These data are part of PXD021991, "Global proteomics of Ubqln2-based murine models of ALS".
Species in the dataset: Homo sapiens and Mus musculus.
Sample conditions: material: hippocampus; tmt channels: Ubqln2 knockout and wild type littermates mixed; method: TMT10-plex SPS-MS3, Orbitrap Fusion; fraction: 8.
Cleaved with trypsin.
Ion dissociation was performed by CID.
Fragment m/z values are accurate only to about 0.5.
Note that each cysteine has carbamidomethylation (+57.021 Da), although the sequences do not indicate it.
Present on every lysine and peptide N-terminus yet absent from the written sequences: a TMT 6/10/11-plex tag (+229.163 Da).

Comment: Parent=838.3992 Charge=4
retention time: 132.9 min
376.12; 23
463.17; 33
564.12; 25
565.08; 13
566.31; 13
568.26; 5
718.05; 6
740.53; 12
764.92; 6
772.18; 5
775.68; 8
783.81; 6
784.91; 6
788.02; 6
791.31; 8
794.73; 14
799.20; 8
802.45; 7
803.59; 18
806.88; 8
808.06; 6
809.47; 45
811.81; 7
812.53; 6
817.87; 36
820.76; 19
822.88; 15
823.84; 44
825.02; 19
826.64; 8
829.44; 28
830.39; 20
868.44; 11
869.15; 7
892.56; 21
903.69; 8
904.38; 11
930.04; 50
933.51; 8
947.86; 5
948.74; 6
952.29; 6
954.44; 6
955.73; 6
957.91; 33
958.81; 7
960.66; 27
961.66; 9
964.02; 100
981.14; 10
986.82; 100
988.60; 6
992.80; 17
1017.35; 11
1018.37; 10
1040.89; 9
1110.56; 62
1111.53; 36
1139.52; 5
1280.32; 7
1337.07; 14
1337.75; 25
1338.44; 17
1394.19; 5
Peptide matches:
- LHGGFDSDCSEDGEALNGEPELDLTSK, 0.99
Matched intensity: 25%
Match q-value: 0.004
Interpreted peaks: 376.12 y1, 463.17 y2, 564.12 y3, 794.73 b13-H2O^2+, 803.59 b13^2+, 868.44 b14^2+, 892.56 y15-H2O^2+, 903.69 b15^2+, 960.66 b16^2+, 1017.35 b17^2+ or y7-NH3, 1110.56 b19^2+, 1337.75 b23^2+, 1394.19 b24^2+